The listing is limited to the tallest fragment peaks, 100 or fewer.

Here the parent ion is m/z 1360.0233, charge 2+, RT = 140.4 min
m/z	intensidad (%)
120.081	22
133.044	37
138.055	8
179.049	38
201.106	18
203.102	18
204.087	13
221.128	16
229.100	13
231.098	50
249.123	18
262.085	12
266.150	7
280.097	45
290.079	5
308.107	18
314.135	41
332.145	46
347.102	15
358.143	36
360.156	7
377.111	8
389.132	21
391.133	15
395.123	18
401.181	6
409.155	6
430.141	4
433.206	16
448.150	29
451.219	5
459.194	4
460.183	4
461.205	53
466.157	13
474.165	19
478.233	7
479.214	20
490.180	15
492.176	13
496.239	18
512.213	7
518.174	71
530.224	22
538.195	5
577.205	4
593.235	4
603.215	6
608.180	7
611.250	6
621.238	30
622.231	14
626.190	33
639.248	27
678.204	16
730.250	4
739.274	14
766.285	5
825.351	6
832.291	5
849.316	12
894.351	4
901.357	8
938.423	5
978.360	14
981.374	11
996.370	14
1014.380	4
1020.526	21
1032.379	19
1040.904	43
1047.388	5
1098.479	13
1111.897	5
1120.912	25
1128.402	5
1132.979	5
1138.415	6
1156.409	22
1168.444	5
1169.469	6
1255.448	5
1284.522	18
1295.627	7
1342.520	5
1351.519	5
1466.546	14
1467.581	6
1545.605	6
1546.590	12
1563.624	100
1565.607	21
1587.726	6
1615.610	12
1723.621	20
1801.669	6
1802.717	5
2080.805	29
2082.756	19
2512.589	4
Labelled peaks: 120.08 -> imm. F, 133.04 -> imm. C(cam), 179.05 -> y1, 201.11 -> int. PM-28, 203.10 -> a2, 221.13 -> int. TF-28, 229.10 -> int. PM, 231.10 -> b2, 249.12 -> int. TF, 262.09 -> y2-18, 280.10 -> y2, 290.08 -> int. EC(cam), 308.11 -> int. FC(cam), 314.14 -> b3-18, 332.15 -> b3, 347.10 -> int. C(cam)AD, 358.14 -> int. PME, 377.11 -> y3-18, 389.13 -> int. C(cam)PM, 395.12 -> y3, 409.16 -> int. TFC(cam), 448.15 -> y4-18, 451.22 -> a4, 460.18 -> int. LC(cam)AD, 461.21 -> b4-18, 466.16 -> y4, 479.21 -> b4, 518.17 -> int. C(cam)PME, 538.20 -> int. ETFC(cam), 608.18 -> y5-18, 611.25 -> a5, 621.24 -> b5-18, 626.19 -> y5, 639.25 -> b5, 739.27 -> y6, 849.32 -> b7-18, 978.36 -> b8-18, 996.37 -> b8, 1032.38 -> y17-17(2+), 1040.90 -> y17(2+), 1111.90 -> y18-18(2+), 1120.91 -> y18(2+), 1138.42 -> b9-18, 1156.41 -> b9, 1168.44 -> y9, 1255.45 -> y10, 1351.52 -> precursor-17(2+), 1466.55 -> y12, 1545.61 -> y13-18, 1546.59 -> y13-17, 1563.62 -> y13, 1723.62 -> y14, 2080.81 -> y17
First choice: TETFC(cam)PMEC(cam)PPNSHYELC(cam)ADTC(cam) (prob. 99%)
Monoisotopic mass: 2718.0165 Da
Neutral mass: 2718.032 Da
Order taken from the database: T1-E2, P6-E8, P11-N12, H14-E16

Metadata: The material is from Homo sapiens. Recorded for this sample: material: colorectal tissue, microdissected cells (FFPE); clinical group: adenoma. Fragmentation method: HCD.